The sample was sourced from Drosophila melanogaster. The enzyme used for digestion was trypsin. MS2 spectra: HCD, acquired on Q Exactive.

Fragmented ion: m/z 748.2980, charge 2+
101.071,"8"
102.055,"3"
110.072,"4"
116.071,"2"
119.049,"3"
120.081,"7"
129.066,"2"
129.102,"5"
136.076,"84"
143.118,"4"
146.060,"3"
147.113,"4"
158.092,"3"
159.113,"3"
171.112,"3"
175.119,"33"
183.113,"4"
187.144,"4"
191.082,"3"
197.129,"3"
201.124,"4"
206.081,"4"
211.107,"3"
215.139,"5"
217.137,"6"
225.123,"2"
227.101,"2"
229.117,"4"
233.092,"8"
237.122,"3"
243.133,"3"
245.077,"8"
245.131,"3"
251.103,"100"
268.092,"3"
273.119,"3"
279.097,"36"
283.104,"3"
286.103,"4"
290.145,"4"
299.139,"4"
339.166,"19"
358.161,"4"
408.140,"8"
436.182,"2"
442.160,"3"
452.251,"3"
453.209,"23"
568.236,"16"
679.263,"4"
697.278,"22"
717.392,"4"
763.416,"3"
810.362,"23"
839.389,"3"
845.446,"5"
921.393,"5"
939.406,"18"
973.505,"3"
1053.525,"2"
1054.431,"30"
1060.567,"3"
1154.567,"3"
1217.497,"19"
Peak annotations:
  102.055 imm(E)
  136.076 imm(Y)
  158.092 y1-17
  175.119 y1
  215.139 EL-28 internal
  225.123 EL-18 internal
  243.133 EL internal
  245.077 DE internal
  251.103 a2
  273.119 y2-17
  279.097 b2
  290.145 y2
  358.161 DEL internal
  408.140 YDE internal
  436.182 y3-17
  442.160 b3
  453.209 y3
  568.236 y4
  679.263 y5-18
  697.278 y5
  810.362 y6
  921.393 y7-18
  939.406 y7
  1054.431 y8
  1217.497 y9
Possible peptides:
1. DYYDELEDYDR: 99%
PTMs: none | Precursor error: +1.8 ppm | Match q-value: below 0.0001 | Taxon: Drosophila melanogaster | Neutral mass: 1494.581 Da | Residues whose order the peaks leave open: D1-Y2